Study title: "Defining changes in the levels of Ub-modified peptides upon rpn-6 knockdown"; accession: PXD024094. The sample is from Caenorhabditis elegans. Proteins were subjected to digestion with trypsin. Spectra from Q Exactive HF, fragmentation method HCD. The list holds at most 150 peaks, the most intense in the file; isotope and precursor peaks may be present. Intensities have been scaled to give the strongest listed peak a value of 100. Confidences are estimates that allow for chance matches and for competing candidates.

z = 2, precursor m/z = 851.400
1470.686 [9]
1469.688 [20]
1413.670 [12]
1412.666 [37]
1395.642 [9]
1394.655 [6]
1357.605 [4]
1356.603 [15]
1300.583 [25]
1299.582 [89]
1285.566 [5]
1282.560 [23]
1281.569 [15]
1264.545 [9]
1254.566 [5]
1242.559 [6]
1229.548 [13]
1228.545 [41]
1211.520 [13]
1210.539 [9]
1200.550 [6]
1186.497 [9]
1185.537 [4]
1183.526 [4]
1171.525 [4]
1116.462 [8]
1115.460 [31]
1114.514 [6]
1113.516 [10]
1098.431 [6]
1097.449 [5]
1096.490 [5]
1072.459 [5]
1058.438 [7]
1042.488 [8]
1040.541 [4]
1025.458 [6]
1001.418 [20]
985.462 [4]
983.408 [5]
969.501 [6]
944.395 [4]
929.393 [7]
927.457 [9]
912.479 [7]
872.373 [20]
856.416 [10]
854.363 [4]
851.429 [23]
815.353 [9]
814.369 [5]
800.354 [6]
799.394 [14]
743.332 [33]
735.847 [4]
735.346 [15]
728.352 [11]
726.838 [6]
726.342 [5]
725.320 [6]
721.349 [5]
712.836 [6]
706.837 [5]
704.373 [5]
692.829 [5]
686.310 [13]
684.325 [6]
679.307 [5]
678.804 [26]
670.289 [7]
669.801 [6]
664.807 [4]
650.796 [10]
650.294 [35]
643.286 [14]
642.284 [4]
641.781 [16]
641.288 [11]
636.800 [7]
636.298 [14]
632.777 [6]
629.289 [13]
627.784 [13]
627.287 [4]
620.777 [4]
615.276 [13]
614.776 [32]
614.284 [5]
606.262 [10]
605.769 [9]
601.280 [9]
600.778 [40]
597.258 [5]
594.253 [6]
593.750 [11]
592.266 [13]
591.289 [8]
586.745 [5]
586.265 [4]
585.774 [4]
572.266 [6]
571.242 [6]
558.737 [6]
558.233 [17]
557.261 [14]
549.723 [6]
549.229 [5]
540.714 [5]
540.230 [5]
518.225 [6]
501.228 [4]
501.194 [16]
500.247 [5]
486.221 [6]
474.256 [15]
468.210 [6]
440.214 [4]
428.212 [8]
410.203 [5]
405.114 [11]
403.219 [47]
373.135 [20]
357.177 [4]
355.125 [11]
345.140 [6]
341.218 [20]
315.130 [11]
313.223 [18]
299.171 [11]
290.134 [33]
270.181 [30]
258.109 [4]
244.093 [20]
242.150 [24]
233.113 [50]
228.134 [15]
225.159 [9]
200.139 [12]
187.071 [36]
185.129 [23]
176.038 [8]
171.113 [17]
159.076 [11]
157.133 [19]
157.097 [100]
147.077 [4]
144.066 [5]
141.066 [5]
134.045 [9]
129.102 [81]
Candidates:
#1 GEGEQK(+114.04)EENIAIGVD (99%)
Molecular formula: C69H112N20O30
Monoisotopic mass: 1700.7853 Da
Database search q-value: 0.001
Organism: Caenorhabditis elegans
Fragment ions: 129.102 int GV-CO, 134.045 y1, 157.097 int GV, 157.133 int IA-CO, 159.076 a2, 171.113 int IG, 185.129 int IA, 187.071 b2, 200.139 int NI-CO, 228.134 int NI, 233.113 y2, 242.150 int AIG, 244.093 b3, 258.109 int EQ, 270.181 int IGV, 290.134 y3, 299.171 int NIA, 315.130 int GEQ, 341.218 int AIGV, 345.140 a4, 355.125 b4-H2O, 357.177 int ENI, 373.135 b4, 403.219 y4, 428.212 int ENIA, 474.256 y5, 486.221 int EENI, 500.247 int EQK(+114.04), 501.194 b5, 501.228 int K(+114.04)EE, 549.229 b9-H2O²⁺, 549.723 b9-NH3²⁺, 558.233 b9²⁺, 558.737 b9²⁺ 13C, 605.769 b10-H2O²⁺, 606.262 b10-NH3²⁺, 614.776 b10²⁺, 615.276 int K(+114.04)EEN, 629.289 int EQK(+114.04)E, 641.288 b11-H2O²⁺, 641.781 b11-NH3²⁺, 642.284 b11-NH3²⁺ 13C, 650.294 b11²⁺, 650.796 b11²⁺ 13C, 706.837 b12²⁺, 721.349 y12-NH3²⁺, 725.320 b6-H2O, 726.342 b13-H2O²⁺, 726.838 b13-NH3²⁺, 735.346 b13²⁺, 735.847 b13²⁺ 13C, 743.332 b6, 814.369 y14-NH3²⁺, 854.363 b7-H2O, 872.373 b7, 983.408 b8-H2O, 1001.418 b8, 1097.449 b9-H2O, 1098.431 b9-NH3, 1115.460 b9, 1116.462 b9 13C, 1200.550 a10, 1210.539 b10-H2O, 1211.520 b10-NH3, 1228.545 b10, 1229.548 b10 13C, 1281.569 b11-H2O, 1282.560 b11-NH3, 1299.582 b11, 1300.583 b11 13C, 1394.655 b12-H2O, 1395.642 b12-NH3, 1412.666 b12, 1413.670 b12 13C, 1469.688 b13, 1470.686 b13 13C